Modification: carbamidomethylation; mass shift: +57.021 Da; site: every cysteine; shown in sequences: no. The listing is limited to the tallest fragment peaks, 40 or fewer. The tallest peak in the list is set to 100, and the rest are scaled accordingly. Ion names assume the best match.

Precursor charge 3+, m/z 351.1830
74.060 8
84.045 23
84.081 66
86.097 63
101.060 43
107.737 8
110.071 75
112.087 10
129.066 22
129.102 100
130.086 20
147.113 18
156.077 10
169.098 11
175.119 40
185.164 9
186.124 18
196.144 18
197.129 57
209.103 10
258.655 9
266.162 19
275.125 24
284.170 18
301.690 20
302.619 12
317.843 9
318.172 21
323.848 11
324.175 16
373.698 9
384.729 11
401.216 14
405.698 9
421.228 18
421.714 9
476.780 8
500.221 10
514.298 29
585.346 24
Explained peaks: y(1)++ (74.06), imm(E-H2O) (84.05), imm(K-NH3) (84.08), imm(L/I) (86.10), imm(H) (110.07), y(1)-H2O (129.10), y(1)-NH3 (130.09), y(1) (147.11), y(2)-H2O (266.16), y(2) (284.17), y(6)-CH4SO++ (373.70), y(6)++ (405.70), y(3) (421.23)
Sequence: QIM(+15.99)ELHHK
Estimated probability: 95%
Modified residues: oxidation on M3
Mass error: -0.8 ppm
Matched intensity: 48%
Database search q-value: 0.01
Taxon: Aspergillus brasiliensis

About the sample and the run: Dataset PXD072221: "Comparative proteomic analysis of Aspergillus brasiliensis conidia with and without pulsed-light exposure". The sample was taken from Aspergillus brasiliensis CBS 101740. Protease used: trypsin. Instrument of acquisition: Q Exactive HF.